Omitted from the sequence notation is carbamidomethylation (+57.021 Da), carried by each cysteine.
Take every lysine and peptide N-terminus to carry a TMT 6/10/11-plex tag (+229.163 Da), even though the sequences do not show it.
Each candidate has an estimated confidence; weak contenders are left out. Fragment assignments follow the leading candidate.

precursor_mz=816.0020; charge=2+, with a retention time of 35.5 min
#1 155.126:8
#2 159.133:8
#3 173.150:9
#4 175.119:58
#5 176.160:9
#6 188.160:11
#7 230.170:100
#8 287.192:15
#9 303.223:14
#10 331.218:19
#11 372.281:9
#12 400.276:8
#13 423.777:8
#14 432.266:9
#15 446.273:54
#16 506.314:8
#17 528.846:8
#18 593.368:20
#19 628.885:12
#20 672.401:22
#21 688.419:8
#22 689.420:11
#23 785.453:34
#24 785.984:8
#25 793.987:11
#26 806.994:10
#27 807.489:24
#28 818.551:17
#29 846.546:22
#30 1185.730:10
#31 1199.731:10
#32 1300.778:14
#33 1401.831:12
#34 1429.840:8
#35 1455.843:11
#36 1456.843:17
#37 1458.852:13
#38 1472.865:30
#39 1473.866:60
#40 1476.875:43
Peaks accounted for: 175.12 y1 | 230.17 intact tag | 303.22 a1 | 331.22 b1 | 432.27 b2 | 446.27 y4 | 528.85 b6^2 | 593.37 b7^2 | 628.89 b8^2 | 672.40 b9^2 | 785.45 y7 | 806.99 precursor-H2O^2 | 807.49 precursor-NH3^2 | 818.55 a4 | 846.55 b4 | 1185.73 b7 | 1199.73 y9 | 1300.78 y10
Interpretation: TTGKPIEASIR (confidence 99%)
Mods: only the fixed ones | Formula: C66[13C]8H129N17[15N]2O21 | Matched intensity: 58% | Backbone bonds with an ion: 8 of 10 | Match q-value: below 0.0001 | Precursor neutral mass: 1629.989 Da | Order taken from the database: G3-K4, P5-I6

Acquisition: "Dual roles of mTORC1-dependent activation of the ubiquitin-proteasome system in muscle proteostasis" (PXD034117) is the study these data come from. Sample organism: Mus musculus. Proteins were proteolysed with trypsin. Which instrument? Q Exactive HF.